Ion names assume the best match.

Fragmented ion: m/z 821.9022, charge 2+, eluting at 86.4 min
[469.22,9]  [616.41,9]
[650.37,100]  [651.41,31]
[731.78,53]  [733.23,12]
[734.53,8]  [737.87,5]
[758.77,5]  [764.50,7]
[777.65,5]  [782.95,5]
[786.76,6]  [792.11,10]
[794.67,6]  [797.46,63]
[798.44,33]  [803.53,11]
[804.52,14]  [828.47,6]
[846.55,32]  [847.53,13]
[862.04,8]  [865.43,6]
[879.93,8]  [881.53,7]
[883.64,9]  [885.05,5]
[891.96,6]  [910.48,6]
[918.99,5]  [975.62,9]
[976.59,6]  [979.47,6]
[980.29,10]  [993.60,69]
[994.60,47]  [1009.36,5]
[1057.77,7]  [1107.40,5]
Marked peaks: y6 = 650.37, y7 = 797.46, y8 = 910.48, b6 = 733.23, b7 = 846.55, b8 = 993.60, b7-18 = 828.47, b8-18 = 975.62, y6 isotope = 651.41, y7 isotope = 798.44, b7 isotope = 847.53, b8 isotope = 994.60
Proposed peptide: ELIDDFIFPASNVY
Assignment confidence: 0.90
Modified residues: none
Theoretical neutral mass: 1641.7926 Da
Bond coverage: 3 of 13
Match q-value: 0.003
Source protein: Ubiquitin carboxyl-terminal hydrolase 9X (Usp9x, P70398)
Organism: Mus musculus
Neutral mass: 1641.790 Da
Order not fixed by the main ion series: E1-F6, P9-Y14

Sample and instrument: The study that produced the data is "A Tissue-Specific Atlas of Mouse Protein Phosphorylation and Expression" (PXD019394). The sample under study is from Mus musculus. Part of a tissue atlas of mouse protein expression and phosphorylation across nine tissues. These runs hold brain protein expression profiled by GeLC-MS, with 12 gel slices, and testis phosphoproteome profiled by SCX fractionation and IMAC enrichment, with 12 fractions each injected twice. Recorded for this sample: run type: fraction series; material: brain; extract: whole proteome, in-gel tryptic digest; fraction: 2. Protein cleavage by trypsin. Instrument: LTQ Orbitrap; fragmentation: CID. Fragment masses are of low resolution, good to about 0.5 m/z.